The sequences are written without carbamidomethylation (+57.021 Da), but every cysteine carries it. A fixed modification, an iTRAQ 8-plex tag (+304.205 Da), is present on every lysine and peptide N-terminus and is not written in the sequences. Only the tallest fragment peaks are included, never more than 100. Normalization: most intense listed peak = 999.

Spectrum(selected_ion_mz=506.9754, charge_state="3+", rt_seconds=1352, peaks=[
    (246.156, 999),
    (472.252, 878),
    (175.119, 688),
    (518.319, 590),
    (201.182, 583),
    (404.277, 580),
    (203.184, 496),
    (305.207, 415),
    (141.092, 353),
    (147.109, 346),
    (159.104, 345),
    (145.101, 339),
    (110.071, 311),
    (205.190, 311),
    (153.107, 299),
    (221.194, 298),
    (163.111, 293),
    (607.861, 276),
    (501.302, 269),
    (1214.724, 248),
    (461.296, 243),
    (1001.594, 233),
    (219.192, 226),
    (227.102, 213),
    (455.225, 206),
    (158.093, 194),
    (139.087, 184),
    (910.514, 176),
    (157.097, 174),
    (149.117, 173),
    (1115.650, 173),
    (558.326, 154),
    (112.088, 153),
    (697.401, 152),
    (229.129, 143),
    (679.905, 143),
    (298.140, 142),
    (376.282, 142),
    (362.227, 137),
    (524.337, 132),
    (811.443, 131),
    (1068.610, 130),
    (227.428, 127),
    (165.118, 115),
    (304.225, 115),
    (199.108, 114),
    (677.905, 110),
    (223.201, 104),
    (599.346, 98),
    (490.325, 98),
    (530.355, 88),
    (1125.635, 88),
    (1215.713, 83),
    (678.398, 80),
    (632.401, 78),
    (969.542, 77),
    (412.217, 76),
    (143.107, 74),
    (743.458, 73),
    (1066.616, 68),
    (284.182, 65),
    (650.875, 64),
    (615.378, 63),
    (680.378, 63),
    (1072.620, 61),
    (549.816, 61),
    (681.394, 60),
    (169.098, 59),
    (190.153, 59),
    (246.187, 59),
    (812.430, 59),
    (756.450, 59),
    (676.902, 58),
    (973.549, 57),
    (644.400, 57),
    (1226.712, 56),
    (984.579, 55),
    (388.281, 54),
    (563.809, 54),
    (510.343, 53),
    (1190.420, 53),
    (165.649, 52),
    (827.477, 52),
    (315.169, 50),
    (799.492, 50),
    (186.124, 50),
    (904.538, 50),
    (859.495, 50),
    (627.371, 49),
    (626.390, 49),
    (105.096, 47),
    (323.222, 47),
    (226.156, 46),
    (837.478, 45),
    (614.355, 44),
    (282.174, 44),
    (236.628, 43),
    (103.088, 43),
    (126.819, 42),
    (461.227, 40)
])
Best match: VNPKPEAR (confidence 99%)
Calculated mass: 1517.9139 Da; Error: -6.3 ppm; Share of listed intensity explained: 37%; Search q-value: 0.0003; Order not fixed by the main ion series: P5-E6
Fragment annotation:
y2	246.156
y4	472.252
y1	175.119
b2	518.319
b1	404.277
y6++	501.302
y6	1001.594
y4-NH3	455.225
y1-NH3	158.093
y7	1115.650
y7++	558.326
immonium R-NH3	112.088
y2-NH3	229.129
int(PEA)	298.140
a1	376.282
b4++	524.337
a2	490.325
b3	615.378
y7-NH3++	549.816
int(PKPE)	756.450
int(NPK)	644.400
y6-NH3	984.579
y5	904.538
y4++	236.628

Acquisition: The sample was obtained from Capra hircus. Sample conditions: strain: Anhui white goat; material: ovary; itraq mix: prepubertal and pubertal ovaries. The protein sample was treated with trypsin for digestion. Recorded on Q Exactive HF.